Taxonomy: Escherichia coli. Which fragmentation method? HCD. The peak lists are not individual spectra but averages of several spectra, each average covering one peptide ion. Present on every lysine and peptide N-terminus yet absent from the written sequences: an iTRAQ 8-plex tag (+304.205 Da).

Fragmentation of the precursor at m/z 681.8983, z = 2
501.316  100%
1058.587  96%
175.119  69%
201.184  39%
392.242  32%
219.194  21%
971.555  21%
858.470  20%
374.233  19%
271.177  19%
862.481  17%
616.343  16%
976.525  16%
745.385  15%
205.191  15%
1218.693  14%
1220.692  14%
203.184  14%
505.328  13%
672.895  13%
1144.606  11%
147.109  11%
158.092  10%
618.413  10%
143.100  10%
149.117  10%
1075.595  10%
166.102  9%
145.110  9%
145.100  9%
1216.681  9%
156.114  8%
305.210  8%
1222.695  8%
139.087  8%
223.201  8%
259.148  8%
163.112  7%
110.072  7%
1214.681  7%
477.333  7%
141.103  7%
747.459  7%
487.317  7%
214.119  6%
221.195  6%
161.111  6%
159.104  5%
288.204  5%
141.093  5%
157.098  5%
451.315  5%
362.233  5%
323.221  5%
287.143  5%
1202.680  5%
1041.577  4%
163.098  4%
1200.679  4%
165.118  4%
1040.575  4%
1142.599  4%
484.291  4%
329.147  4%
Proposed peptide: SLLEDGGVIR
Probability: 99%
Modified residues: only the fixed ones
Molecular formula: C52[13C]7H103N16[15N]O19
Theoretical neutral mass: 1361.7821 Da
Share of listed intensity explained: 49%
Protein: Recombination-associated protein RdgC (rdgC, P36767)
Location: 199-208
Order not shown by the fragments: none
Explained peaks: y1+ (175.119); y2+ (288.204); y5+ (501.316); y6+ (616.343); y7+ (745.385); y8+ (858.470); y9+ (971.555); b1+ (392.242); b2+ (505.328); b3+ (618.413); b4+ (747.459); b5+ (862.481); b7+ (976.525); b8+ (1075.595); y1-NH3+ (158.092); y2-NH3+ (271.177); y5-NH3+ (484.291); b2-H2O+ (487.317); a2+ (477.333); p-H2O++ (672.895); internal GV (157.098); internal GGV (214.119); internal DGGV (329.147); cleaved tag (305.210)